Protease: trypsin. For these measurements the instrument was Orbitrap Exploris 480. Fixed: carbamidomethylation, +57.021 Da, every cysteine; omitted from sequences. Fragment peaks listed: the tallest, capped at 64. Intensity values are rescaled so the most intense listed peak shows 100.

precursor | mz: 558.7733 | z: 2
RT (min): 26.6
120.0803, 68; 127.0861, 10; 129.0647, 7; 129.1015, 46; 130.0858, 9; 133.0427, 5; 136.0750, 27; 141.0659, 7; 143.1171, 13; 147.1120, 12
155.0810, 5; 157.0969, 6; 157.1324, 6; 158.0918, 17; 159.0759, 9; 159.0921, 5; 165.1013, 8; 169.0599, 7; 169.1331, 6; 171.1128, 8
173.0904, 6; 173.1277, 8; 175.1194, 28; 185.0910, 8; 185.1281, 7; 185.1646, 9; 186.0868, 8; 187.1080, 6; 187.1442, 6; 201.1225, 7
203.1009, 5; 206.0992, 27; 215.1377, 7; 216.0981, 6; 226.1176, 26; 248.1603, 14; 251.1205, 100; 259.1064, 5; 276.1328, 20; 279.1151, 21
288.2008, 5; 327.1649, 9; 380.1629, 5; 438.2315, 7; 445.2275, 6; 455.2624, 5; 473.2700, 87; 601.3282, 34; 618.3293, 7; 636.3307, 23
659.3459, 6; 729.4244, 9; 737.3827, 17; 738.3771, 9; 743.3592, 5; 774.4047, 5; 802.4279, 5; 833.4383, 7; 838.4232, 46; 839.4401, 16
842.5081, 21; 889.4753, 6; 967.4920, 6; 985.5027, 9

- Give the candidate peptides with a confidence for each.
  MFTTYPQTK (prob. 0.99)

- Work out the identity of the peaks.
  120.0803: imm. F; 129.1015: y1-H2O; 130.0858: y1-NH3; 136.0750: imm. Y; 147.1120: y1; 185.0910: int TT-H2O; 203.1009: int TT; 226.1176: int PQ; 248.1603: y2; 251.1205: a2; 279.1151: b2; 327.1649: int PQT; 380.1629: b3; 455.2624: y4-H2O; 473.2700: y4; 618.3293: y5-H2O; 636.3307: y5; 737.3827: y6; 838.4232: y7; 967.4920: y8-H2O; 985.5027: y8

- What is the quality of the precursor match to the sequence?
  Using the theoretical m/z of 558.7733, one obtains an error of -0.1 ppm.

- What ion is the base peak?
  Ion a2 is the peak at m/z 251.1205: the first 2 residues (MF), charge 1+, minus CO.

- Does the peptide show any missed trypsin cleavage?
  No, none.